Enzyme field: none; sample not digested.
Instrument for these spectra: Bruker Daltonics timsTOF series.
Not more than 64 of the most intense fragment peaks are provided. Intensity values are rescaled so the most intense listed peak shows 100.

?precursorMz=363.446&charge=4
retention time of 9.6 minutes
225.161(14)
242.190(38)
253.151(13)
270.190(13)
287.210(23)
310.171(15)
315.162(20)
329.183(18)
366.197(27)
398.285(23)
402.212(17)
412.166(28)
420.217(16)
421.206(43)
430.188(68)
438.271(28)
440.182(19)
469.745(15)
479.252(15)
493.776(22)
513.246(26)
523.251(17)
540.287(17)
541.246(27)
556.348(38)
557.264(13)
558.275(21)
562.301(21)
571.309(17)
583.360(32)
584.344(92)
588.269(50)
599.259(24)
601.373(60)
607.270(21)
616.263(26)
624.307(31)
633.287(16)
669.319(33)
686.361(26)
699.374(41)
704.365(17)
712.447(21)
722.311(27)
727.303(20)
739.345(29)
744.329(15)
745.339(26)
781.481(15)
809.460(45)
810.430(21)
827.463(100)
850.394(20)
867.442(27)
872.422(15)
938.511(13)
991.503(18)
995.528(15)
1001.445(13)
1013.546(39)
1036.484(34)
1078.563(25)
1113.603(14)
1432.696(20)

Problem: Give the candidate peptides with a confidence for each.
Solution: {"RIKGEKDWQKY": 0.99}

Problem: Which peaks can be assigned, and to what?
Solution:
310.171,y2 +KY
624.307,y4 +WQ
739.345,y5 +D
867.442,y6 +K
270.190,b2 +RI
398.285,b3 +K
584.344,b5 +GE
712.447,b6 +K
827.463,b7 +D
1013.546,b8 +W
571.309,b9++ +Q
420.217,y3-H2O
421.206,y3-NH3
607.270,y4-NH3
722.311,y5-NH3
850.394,y6-NH3
1036.484,y8-NH3
438.271,b4-NH3
809.460,b7-H2O
810.430,b7-NH3
995.528,b8-H2O
562.301,b9-H2O++
242.190,a2
556.348,a5
315.162,internal KGE
430.188,internal GEKD

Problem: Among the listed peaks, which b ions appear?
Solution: b2, b3, b5, b6, b7, b8 and b9.

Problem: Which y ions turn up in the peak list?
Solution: y2, y4, y5 and y6.

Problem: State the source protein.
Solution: DNA topoisomerase 1 (TOP1, P11387), residues 434 to 444.

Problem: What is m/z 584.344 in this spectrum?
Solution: The ion observed at m/z 584.344 is b5. It represents the first 5 residues (RIKGE), charge 1+.